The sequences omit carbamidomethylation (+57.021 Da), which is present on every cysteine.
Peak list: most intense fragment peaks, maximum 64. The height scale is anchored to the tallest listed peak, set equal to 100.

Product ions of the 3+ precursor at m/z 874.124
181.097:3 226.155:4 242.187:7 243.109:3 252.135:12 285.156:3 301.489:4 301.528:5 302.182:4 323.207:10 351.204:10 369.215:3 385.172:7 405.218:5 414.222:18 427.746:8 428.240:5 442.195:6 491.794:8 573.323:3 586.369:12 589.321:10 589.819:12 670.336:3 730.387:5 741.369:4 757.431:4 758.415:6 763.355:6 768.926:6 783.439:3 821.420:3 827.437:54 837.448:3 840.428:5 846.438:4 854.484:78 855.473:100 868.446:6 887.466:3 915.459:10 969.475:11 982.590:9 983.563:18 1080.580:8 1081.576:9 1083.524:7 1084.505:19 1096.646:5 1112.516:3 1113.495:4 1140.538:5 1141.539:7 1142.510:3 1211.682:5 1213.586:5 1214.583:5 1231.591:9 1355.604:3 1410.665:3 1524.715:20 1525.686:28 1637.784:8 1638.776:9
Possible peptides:
  GLNQGDRVEN[+0.9840]GPTADIKPGNNLALR (confidence 95%)
Formula: C109H182N36O39
Cleavages seen: 12 of 24
Peak labels: 285.16: b3, 385.17: int(PTAD), 427.75: y8++, 491.79: y9++, 586.37: y5, 741.37: b7, 757.43: y7, 763.36: b15++, 768.93: y15++, 837.45: y8-NH3, 840.43: b8, 854.48: y8, 868.45: prec-NH3+++, 969.48: b9, 982.59: y9, 1084.51: b10, 1141.54: b11, 1410.67: b14, 1525.69: b15, 1638.78: b16

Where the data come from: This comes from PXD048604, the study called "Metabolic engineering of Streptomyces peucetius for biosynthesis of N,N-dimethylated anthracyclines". Sample source (organism): Streptomyces peucetius subsp. caesius. Digestion protease: trypsin. Measured on Q Exactive HF (HCD).